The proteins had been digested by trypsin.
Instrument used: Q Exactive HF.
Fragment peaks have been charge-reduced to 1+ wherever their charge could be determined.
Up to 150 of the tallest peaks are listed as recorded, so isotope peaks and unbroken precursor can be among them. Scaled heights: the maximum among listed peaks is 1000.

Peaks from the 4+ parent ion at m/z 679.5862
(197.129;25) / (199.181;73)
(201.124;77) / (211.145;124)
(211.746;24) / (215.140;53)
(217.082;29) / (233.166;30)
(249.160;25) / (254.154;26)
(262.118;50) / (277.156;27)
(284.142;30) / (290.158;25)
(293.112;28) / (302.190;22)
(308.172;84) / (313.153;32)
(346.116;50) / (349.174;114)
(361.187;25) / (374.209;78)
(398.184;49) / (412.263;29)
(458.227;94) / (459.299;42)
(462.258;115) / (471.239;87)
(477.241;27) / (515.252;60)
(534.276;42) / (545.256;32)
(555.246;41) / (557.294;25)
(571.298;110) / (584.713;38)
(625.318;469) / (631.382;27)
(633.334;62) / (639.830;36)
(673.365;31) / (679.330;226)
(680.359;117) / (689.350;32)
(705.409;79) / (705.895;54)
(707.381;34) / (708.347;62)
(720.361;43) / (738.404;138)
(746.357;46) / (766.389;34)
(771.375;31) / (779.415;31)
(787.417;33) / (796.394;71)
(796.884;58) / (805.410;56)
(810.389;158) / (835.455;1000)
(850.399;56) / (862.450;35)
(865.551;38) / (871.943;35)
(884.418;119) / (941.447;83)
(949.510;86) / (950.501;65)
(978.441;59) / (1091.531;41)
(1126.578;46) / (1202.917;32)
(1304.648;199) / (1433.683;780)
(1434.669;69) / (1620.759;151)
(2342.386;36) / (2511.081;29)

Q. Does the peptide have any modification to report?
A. No.

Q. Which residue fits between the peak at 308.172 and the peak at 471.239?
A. The residue mass of tyrosine (Y) is 163.063, which matches the gap of 163.067.

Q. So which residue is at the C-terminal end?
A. Residue: lysine (K).

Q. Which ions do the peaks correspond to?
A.
  201.124 int(SL)
  211.145 int(PL)
  249.160 int(LY-CO)
  262.118 int(FN)
  277.156 int(LY)
  290.158 b3-H2O
  293.112 int(YE)
  308.172 b3
  349.174 y3
  361.187 y6-NH3(2+)
  374.209 int(PLY)
  462.258 y4
  471.239 b4
  545.256 int(WFNP)
  571.298 b10(2+)
  625.318 y5
  689.350 int(PLYLSD)
  708.347 b12-H2O(2+)
  738.404 y6
  810.389 b13(2+)
  835.455 y7
  941.447 b8
  949.510 y8
  1304.648 b11
  1433.683 b12

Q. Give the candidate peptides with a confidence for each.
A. GLHYGLYHSLYEWFNPLYLSDK [0.99]

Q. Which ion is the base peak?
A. Peak m/z 835.455 -> y7: the last 7 residues (PLYLSDK), charge 1+.